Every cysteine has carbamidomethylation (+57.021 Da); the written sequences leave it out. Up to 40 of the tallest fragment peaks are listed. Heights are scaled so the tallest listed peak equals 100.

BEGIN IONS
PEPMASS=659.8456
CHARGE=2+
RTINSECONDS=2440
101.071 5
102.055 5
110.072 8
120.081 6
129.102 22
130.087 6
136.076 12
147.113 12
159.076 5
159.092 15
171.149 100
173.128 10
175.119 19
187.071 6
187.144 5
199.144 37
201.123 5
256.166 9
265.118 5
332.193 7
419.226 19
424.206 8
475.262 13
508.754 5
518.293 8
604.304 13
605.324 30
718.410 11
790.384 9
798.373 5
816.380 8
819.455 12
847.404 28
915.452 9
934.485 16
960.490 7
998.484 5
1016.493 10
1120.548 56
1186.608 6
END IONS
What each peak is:
  147.113 y1 +K
  332.193 y4 +GGA
  419.226 y5 +S
  518.293 y6 +V
  605.324 y7 +S
  718.410 y8 +I
  819.455 y9 +T
  934.485 y10 +D
  1120.548 y12 +GE
  199.144 b2 +VV
  256.166 b3 +G
  129.102 y1-H2O
  130.087 y1-NH3
  201.123 y2-NH3
  171.149 a2
  159.076 int(GE-CO)
  187.071 int(GE)
  102.055 immonium E
Proposed peptide: VVGEDTISVSGGAK 99%
Formula: C55H95N15O22; Calculated mass: 1317.6776 Da; Matched intensity: 64%; Cleavages seen: 10 of 13; Protein: Manganese stabilising protein (PsbO, D8LG03); Taxon: Ectocarpus siliculosus; Observed mass: 1317.677 Da; Peptide ends: one end was not made by the enzyme

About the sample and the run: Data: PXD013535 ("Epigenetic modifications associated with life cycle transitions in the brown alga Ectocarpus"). Source species: Ectocarpus siliculosus. Recorded for this sample: strain: Ec32; material: histones from isolated nuclei; extract: acid-extracted histones, SDS-PAGE gel band, protease digest. The proteins underwent trypsin digestion. Setup: Q Exactive HF-X, HCD.